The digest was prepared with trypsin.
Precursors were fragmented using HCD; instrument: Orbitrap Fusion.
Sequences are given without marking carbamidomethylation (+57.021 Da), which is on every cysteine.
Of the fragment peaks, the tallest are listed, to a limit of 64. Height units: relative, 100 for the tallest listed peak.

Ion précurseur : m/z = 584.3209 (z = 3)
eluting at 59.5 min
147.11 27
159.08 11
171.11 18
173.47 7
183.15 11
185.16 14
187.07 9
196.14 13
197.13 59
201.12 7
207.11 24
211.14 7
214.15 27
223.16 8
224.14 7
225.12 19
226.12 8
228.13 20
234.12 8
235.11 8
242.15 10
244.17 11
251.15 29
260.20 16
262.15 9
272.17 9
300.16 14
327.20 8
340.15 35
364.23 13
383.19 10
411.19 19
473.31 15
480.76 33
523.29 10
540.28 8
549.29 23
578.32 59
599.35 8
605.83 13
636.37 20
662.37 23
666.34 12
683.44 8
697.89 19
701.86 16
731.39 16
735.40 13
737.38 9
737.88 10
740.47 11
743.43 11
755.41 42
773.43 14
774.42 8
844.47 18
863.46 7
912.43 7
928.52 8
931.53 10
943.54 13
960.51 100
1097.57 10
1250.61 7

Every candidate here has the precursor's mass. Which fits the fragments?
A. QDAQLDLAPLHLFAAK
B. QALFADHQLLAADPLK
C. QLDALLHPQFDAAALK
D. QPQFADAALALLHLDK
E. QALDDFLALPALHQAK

Option C, QLDALLHPQFDAAALK. Matched b and y ion counts: 1 for A, 2 for B, 14 for C, 2 for D and 2 for E.

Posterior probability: 99%
Assignments:
- y1+, 147.11
- y2+, 260.20
- y5+, 473.31
- y7+, 735.40
- y8+, 863.46
- y9+, 960.51
- y9++, 480.76
- y10+, 1097.57
- y10++, 549.29
- y11++, 605.83
- y12++, 662.37
- y13++, 697.89
- y14++, 755.41
- b2+, 242.15
- y10-H2O++, 540.28
- b2-H2O+, 224.14
- b2-NH3+, 225.12
- b3-NH3+, 340.15
- b4-NH3+, 411.19
- b5-H2O+, 523.29
- b6-H2O+, 636.37
- b7-H2O+, 773.43
- b7-NH3+, 774.42
- b12-H2O++, 666.34
- b13-H2O++, 701.86
- b14-H2O++, 737.38
- a2+, 214.15
- p-H2O+++, 578.32
- int DA-CO, 159.08
- int DA, 187.07
- int LH-CO, 223.16
- int PQ, 226.12
- int LH, 251.15
- int LDA, 300.16
- int AAAL, 327.20
- int LLH, 364.23
- b14-H2O++ iso1, 737.88